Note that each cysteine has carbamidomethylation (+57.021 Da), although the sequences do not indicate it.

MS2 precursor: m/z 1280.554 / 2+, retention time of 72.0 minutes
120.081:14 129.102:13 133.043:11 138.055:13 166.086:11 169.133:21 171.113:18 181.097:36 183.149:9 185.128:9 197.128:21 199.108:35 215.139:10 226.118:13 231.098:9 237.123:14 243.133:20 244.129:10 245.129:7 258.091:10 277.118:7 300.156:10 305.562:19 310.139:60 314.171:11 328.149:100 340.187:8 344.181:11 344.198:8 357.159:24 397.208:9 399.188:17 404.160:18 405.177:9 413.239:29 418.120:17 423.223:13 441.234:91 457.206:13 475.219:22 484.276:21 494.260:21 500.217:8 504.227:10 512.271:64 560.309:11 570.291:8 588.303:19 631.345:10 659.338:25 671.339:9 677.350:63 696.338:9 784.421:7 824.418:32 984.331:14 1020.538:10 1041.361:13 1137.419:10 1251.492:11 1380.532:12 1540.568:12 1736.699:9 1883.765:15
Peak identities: 328.149 is PTE internal | 441.234 is PTEL internal | 512.271 is PTELA internal | 677.350 is y6 | 310.139 is PTE-H2O internal | 824.418 is y7 | 659.338 is y6-H2O | 357.159 is CPV internal | 475.219 is FPTE internal | 404.160 is b3 | 418.120 is CPC internal | 1883.765 is b15 | 984.331 is b7 | 120.081 is imm. F | 237.123 is y2 | 226.118 is b2-H2O | 1041.361 is b8 | 1380.532 is b11 | 1540.568 is b12 | 314.171 is ELA internal | 133.043 is imm. C(cam) | 344.181 is TEL internal | 1251.492 is b10 | 166.086 is y1 | 504.227 is CPVF internal | 1020.538 is y9 | 244.129 is b2 | 671.339 is PVFPTE internal | 397.208 is GPLE internal | 1736.699 is b14 | 696.338 is PLECPV internal | 500.217 is PLEC internal | 344.198 is PVF internal | 340.187 is PLE internal
Proposed peptide: DKCPCCYGPLECPVFPTELAF (almost certain, 99%)
PTMs: only the fixed ones
Matched intensity: 63%
Protein: Collagen alpha-3(VI) chain (Col6a3, E9PWQ3)
Position in protein: 2382-2402

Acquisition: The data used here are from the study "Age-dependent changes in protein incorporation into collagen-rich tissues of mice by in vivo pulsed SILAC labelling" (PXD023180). Organism of origin: Mus musculus. Protein digestion was performed with trypsin. Ion dissociation was performed by HCD.